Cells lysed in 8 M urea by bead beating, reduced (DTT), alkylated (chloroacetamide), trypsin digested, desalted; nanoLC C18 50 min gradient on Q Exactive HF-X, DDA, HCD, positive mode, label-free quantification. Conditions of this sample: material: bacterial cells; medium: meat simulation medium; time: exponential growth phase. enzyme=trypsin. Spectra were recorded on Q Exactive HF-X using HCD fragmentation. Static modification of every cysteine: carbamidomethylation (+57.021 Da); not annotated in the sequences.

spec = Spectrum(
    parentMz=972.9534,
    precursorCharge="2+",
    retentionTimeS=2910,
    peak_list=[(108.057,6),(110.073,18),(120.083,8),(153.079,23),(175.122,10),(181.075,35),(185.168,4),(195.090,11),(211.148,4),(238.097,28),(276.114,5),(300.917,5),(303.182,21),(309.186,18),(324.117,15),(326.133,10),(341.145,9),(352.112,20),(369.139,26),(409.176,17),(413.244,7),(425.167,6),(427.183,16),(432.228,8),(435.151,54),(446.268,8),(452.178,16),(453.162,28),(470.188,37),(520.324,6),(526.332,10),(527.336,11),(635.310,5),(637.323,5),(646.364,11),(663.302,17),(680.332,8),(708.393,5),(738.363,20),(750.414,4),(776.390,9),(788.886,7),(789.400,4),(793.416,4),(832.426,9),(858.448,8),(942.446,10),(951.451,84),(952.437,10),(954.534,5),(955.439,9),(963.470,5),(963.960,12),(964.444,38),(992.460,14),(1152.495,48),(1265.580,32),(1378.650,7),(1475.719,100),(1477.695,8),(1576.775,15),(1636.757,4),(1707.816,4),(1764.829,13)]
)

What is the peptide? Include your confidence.
- [Carbamyl]-HGMTPIICCGETLEQR	good, 90%

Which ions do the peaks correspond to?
{"110.073": "imm H", "153.079": "a1+", "175.122": "y1+", "181.075": "b1+", "211.148": "PI internal", "238.097": "b2+", "303.182": "y2+", "341.145": "a3+", "369.139": "b3+", "432.228": "y3+", "452.178": "b4-H2O+", "470.188": "b4+", "646.364": "y5+", "680.332": "b6+", "738.363": "y12++", "788.886": "y13++", "793.416": "b7+", "832.426": "y7+", "964.444": "p-NH3++", "992.460": "y8+", "1152.495": "y9+", "1265.580": "y10+", "1475.719": "y12+", "1576.775": "y13+", "1707.816": "y14+", "1764.829": "y15+"}

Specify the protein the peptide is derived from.
Triosephosphate isomerase (tpiA, A0A1D2K0X9, Brochothrix thermosphacta), residues 119 to 134.